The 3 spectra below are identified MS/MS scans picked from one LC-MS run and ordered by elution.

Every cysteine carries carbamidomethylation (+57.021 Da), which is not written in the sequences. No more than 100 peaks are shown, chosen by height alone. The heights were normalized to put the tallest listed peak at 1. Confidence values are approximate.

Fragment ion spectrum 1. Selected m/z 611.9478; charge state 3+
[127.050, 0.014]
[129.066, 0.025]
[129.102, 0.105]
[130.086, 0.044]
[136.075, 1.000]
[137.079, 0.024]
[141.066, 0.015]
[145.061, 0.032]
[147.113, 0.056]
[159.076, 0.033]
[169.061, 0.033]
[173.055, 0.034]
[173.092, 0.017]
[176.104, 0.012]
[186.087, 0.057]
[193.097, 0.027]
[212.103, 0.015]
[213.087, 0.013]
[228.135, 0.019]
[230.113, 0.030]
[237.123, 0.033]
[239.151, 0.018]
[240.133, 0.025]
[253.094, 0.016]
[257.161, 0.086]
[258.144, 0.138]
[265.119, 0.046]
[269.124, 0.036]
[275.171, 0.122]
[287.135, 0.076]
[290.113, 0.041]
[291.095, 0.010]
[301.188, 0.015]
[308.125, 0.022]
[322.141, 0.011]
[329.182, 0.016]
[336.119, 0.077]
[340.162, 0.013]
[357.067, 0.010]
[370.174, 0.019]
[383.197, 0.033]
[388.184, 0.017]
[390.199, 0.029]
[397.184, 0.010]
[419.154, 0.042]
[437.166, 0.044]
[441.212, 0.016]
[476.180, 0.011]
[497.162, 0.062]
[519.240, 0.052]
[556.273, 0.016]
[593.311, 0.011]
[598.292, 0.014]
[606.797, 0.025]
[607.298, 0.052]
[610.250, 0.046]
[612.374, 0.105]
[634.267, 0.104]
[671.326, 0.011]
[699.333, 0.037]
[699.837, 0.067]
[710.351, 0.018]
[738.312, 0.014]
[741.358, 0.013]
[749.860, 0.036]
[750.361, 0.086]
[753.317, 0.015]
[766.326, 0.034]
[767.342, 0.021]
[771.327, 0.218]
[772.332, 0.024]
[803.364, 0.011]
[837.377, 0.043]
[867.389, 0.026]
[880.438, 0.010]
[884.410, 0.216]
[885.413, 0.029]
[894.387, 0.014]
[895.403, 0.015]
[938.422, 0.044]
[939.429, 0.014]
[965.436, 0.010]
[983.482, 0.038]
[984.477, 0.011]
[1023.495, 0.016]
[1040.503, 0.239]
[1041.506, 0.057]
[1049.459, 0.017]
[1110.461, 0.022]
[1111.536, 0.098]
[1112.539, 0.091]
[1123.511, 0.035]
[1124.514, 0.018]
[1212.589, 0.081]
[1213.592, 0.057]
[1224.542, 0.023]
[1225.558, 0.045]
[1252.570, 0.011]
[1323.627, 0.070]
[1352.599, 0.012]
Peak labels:
  147.11 y1 +K
  275.17 y2 +Q
  390.20 y3 +D
  519.24 y4 +E
  634.27 y5 +D
  771.33 y6 +H
  884.41 y7 +L
  983.48 y8 +V
  1040.50 y9 +G
  1111.54 y10 +A
  556.27 y10 2+
  1212.59 y11 +T
  606.80 y11 2+
  699.33 y13 2+ +GQ
  749.86 y14 2+ +T
  173.06 b2 +DG
  336.12 b3 +Y
  437.17 b4 +T
  129.10 y1-H2O
  130.09 y1-NH3
  257.16 y2-H2O
  258.14 y2-NH3
  753.32 y6-H2O
  867.39 y7-NH3
  1323.63 y12-NH3
  419.15 b4-H2O
  476.18 b5-H2O
  145.06 a2
  308.13 a3
  129.07 int. AG
  141.07 int. TG-H2O
  159.08 int. TG
  173.09 int. TA
  186.09 int. GQ
  212.10 int. QT-H2O
  228.14 int. AGV
  230.11 int. QT
  237.12 int. YT-CO
  253.09 int. HD
  265.12 int. YT
  269.12 int. TGQ-H2O
  287.14 int. TGQ
  322.14 int. GYT
  329.18 int. TAGV
  388.18 int. TGQT
  497.16 int. HDED
  136.08 imm(Y)
  137.08 imm(Y) M+1
  772.33 y6 M+1
  885.41 y7 M+1
  984.48 y8 M+1
  1041.51 y9 M+1
  1112.54 y10 M+1
  1213.59 y11 M+1
Top hit: DGYTGQTAGVLHDEDQK
Certainty: secure
Formula: C76H116N22O31 | Calculated monoisotopic mass: 1832.8177 Da | Measured neutral mass: 1832.822 Da

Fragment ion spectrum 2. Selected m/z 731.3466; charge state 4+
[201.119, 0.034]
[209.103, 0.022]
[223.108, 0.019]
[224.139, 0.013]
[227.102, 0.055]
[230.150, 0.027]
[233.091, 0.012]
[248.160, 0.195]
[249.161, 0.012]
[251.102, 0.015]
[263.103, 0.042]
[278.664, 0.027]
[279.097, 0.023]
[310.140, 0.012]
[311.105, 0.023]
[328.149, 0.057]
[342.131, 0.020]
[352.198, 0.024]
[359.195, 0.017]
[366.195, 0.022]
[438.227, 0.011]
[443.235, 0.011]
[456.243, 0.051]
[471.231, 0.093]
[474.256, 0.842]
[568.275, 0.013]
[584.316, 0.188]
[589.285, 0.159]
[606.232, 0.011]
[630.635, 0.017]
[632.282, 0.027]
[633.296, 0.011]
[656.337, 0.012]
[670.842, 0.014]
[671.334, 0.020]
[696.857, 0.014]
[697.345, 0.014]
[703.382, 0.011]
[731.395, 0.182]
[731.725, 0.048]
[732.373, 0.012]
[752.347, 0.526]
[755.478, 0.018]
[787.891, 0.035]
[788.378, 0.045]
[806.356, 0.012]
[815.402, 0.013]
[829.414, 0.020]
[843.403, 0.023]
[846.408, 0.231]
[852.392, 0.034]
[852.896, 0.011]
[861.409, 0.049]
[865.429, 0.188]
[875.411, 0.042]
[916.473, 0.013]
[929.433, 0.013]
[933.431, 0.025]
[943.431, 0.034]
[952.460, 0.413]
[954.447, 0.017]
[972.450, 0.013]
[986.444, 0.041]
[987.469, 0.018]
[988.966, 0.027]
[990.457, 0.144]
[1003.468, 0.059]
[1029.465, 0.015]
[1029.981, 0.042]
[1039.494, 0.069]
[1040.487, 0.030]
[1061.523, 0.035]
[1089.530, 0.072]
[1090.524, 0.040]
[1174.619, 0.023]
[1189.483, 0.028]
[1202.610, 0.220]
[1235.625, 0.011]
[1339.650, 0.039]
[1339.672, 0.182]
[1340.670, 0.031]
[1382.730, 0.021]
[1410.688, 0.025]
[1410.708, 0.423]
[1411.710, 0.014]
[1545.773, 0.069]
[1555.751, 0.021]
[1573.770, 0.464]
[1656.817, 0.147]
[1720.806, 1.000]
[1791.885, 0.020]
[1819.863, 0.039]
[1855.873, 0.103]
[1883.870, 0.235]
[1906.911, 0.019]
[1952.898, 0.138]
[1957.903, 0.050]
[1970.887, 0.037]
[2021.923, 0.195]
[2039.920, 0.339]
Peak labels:
  248.16 y2 +TK
  474.26 y4 +PE
  589.29 y5 +D
  752.35 y6 +Y
  865.43 y7 +L
  952.46 y8 +S
  1039.49 y9 +S
  471.23 b4
  584.32 b5 +L
  366.20 b6 2+ +F
  846.41 b7 +D
  933.43 b8 +S
  990.46 b9 +G
  1089.53 b10 +V
  1202.61 b11 +L
  1339.67 b12 +H
  1410.71 b13 +A
  1573.77 b14 +Y
  1720.81 b15 +M[+15.9949]
  1883.87 b16 +Y
  1970.89 b17 +S
  1029.47 b18 2+ +S
  230.15 y2-H2O
  359.20 y3-H2O
  456.24 y4-H2O
  1029.98 y18-H2O 2+
  972.45 b9-H2O
  696.86 b13-H2O 2+
  697.35 b13-NH3 2+
  1555.75 b14-H2O
  1656.82 b15-CH4SO
  852.39 b15-NH3 2+
  1819.86 b16-CH4SO
  1906.91 b17-CH4SO
  1952.90 b17-H2O
  2039.92 b18-H2O
  443.24 a4
  1174.62 a11
  1545.77 a14
  1855.87 a16
  209.10 int. HA
  223.11 int. YS-CO
  227.10 int. PE
  233.09 int. YS-H2O
  251.10 int. YS
  263.10 int. FD
  279.10 int. YD
  310.14 int. PET-H2O
  311.11 int. YM[+15.9949]
  328.15 int. PET
  342.13 int. DPE
  249.16 y2 M+1
  852.90 b15-NH3 2+ M+1
  1090.52 b10 M+1
  1340.67 b12 M+1
  1411.71 b13 M+1
Top hit: GRQELFDSGVLHAYM[+15.9949]YSSLYDPETK
Certainty: secure
Formula: C130H192N32O43S | Calculated monoisotopic mass: 2921.3542 Da | Measured neutral mass: 2921.357 Da

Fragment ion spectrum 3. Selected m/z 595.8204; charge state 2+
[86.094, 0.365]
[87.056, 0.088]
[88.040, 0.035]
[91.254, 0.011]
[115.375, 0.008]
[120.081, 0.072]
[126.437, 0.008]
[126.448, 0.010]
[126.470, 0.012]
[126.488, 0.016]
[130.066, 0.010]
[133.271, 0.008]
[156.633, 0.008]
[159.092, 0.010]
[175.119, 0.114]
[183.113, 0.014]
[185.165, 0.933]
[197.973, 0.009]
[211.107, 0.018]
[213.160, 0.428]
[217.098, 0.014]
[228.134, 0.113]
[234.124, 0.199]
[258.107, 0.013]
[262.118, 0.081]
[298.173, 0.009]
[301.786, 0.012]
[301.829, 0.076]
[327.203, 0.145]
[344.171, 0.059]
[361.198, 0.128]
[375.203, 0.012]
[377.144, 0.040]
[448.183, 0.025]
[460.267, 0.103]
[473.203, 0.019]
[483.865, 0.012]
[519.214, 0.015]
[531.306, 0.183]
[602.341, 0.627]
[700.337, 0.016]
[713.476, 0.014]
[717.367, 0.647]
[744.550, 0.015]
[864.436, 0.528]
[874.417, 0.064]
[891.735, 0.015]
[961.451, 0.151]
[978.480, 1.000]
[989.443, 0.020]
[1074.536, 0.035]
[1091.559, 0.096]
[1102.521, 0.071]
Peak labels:
  175.12 y1 +R
  361.20 y2 +W
  460.27 y3 +V
  531.31 y4 +A
  602.34 y5 +A
  717.37 y6 +D
  864.44 y7 +F
  978.48 y8 +N
  1091.56 y9 +L
  213.16 b2 +VL
  327.20 b3 +N
  344.17 y2-NH3
  700.34 y6-NH3
  961.45 y8-NH3
  1074.54 y9-NH3
  185.17 a2
  228.13 int. LN
  234.12 int. NF-CO
  258.11 int. DAA
  262.12 int. NF
  375.20 int. LNF
  377.14 int. NFD
  448.18 int. NFDA
  87.06 imm(N)
  88.04 imm(D)
  120.08 imm(F)
  159.09 imm(W)
Top hit: VLNFDAAVWR
Certainty: secure
Formula: C56H83N15O14 | Calculated monoisotopic mass: 1189.6244 Da | Measured neutral mass: 1189.626 Da

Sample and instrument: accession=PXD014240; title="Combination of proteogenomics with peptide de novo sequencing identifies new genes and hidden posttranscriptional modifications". Sample source (organism): Sordaria macrospora. Sample conditions: strain: R19027 (wild type); genotype: wild type; genome: PRJNA391581; material: mycelium; time: 7 days; medium: BMM liquid medium; method: trypsin digestion, pH 8. Enzyme: trypsin.